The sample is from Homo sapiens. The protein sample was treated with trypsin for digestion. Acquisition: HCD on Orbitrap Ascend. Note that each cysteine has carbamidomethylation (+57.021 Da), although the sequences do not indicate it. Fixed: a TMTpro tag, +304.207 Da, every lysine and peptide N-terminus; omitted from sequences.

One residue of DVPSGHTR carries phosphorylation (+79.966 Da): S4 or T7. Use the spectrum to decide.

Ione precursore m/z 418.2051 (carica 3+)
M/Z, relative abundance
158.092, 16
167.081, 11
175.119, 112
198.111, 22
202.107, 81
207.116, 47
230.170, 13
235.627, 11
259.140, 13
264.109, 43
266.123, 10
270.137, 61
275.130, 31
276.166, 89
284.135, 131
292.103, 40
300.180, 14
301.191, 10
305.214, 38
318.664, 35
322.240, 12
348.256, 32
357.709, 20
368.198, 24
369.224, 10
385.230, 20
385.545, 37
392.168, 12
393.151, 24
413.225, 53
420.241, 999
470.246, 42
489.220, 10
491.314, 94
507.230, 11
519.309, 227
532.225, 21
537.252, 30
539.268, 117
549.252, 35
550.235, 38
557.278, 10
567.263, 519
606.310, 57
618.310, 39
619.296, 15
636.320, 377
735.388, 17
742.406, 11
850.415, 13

Judged by y3^2+ at 207.116, y2 at 276.166 and y3 at 413.225, the fit is to S4 and not to T7. The site is S4: DVPS(ph)GHTR.

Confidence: near certain, 99%
Identified fragments: y1-17 at 158.092; y1 at 175.119; y3-18^2+ at 198.111; y3^2+ at 207.116; y4^2+ at 235.627; y2-17 at 259.140; y5-98^2+ at 270.137; y2 at 276.166; tag ion at 305.214; y6-98^2+ at 318.664; y7-98^2+ at 368.198; precursor-98^3+ at 385.545; y3 at 413.225; b1 at 420.241; y4 at 470.246; b6^2+ at 489.220; a2 at 491.314; b2 at 519.309; y5-98 at 539.268; y6-98 at 636.320; y7-98 at 735.388; b5-98 at 742.406